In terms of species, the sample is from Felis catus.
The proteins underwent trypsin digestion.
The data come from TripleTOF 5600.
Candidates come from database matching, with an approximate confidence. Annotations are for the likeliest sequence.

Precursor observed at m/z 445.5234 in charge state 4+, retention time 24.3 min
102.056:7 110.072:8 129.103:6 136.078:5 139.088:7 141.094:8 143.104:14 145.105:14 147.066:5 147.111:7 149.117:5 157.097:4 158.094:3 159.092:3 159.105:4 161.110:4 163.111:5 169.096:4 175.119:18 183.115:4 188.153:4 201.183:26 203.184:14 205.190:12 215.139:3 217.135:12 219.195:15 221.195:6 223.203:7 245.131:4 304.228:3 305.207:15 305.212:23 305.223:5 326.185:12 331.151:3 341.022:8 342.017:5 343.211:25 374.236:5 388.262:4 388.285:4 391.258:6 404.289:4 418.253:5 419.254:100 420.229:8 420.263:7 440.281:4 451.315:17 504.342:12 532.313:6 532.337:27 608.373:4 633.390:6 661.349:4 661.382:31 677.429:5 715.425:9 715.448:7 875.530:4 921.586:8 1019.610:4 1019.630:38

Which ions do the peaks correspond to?
175.119	y1
343.211	y3
388.262	y4^2
1019.630	y6
419.254	b1
532.337	b2
661.382	b3
158.094	y1-NH3
326.185	y3-NH3
391.258	a1
504.342	a2
633.390	a3
169.096	int(PA)
677.429	int(PFK(itraq8))
102.056	imm(E)
305.212	whole tag

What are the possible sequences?
(itraq8)-NIEVPFK(itraq8)PAR 0.99

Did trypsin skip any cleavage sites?
Missed sites: 0.

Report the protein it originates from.
Iron-responsive element-binding protein 1 (ACO1, A0ABI7X6T6), residues 73 to 82.